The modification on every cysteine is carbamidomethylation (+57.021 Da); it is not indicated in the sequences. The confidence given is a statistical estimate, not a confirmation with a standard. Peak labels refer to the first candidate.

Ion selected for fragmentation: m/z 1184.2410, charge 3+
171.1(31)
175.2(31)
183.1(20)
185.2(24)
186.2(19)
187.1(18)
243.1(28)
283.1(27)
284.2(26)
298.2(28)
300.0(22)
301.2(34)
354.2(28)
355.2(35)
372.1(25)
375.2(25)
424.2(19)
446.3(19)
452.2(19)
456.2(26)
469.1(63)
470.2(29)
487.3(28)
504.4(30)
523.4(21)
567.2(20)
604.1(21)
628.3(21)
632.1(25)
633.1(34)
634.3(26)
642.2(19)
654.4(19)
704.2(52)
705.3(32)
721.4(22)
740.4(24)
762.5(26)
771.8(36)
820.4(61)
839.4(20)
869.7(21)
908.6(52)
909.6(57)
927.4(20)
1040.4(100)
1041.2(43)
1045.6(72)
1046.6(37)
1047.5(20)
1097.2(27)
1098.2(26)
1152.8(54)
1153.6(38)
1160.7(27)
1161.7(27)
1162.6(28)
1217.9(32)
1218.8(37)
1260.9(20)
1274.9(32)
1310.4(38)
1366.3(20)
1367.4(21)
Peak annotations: y_1 175.2, b_3-H2O 283.1, b_3 301.2, b_4-H2O 354.2, b_4-NH3 355.2, b_4 372.1, y_3 375.2, b_5 487.3, y_4 504.4, y_9++ 523.4, b_7 721.4, y_6 740.4, y_13++ 762.5, b_8 820.4, y_15++ 869.7, y_8 908.6, y_16++ 927.4, y_18++ 1040.4, y_9 1045.6, y_9 M+1 1046.6, y_19++ 1097.2, y_10 1160.7, y_21++ 1217.9, y_24++ 1366.3
Likeliest peptide: EGNADYAVIALLQNPEDVDTYVDHPAHVELSR (0.99)
Elemental formula: C155H236N42O54
Calculated mass: 3549.7012 Da
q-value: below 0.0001

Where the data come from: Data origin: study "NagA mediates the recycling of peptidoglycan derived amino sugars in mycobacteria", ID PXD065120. Sample source (organism): Mycolicibacterium smegmatis. The sample: material: whole cells; medium: Middlebrook 7H9; time: mid-exponential phase (OD600 0.8); genotype: wild type. The protease here was trypsin. Acquisition instrument: Orbitrap Fusion. Fragment tolerance: 0.5 m/z.